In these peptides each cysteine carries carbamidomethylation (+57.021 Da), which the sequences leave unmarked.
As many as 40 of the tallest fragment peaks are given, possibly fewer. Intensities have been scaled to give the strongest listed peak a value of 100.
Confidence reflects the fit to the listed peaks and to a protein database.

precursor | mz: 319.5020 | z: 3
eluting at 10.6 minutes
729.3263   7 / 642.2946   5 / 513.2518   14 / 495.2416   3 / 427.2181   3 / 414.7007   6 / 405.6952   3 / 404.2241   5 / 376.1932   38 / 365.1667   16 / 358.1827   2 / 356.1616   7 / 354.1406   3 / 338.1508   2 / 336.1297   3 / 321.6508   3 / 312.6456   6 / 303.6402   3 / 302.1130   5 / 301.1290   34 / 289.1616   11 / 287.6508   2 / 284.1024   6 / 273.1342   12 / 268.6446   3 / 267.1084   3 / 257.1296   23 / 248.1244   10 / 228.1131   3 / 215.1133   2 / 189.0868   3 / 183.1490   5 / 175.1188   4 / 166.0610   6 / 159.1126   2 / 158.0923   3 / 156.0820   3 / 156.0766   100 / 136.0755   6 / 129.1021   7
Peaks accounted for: 376.1932 y4+, 257.1296 y5++, 365.1667 y7++, 513.2518 y5+, 289.1616 y3+, 248.1244 y5-H2O++, 356.1616 y7-H2O++, 729.3263 y7+, 414.7007 y8++, 312.6456 y6-H2O++, 642.2946 y6+, 175.1188 y1+, 321.6508 y6++, 495.2416 y5-H2O+, 405.6952 y8-H2O++, 354.1406 internal SEH, 427.2181 b4-NH3+, 158.0923 y1-NH3+, 267.1084 internal EH, 336.1297 internal SEH-H2O, 358.1827 y4-H2O+, 215.1133 y2-NH3+
Possible sequences:
- KVSEHSGGR (almost certain)
Mods: none; Error: +0.7 ppm; Cleavages seen: 7 of 8; Protein: Thioredoxin domain-containing protein 5 (TXNDC5, Q8NBS9); Residues: 407-415; Taxon: Homo sapiens; Neutral mass: 955.484 Da

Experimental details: Organism: Homo sapiens. The protease used was trypsin. Fragment ions were generated by HCD.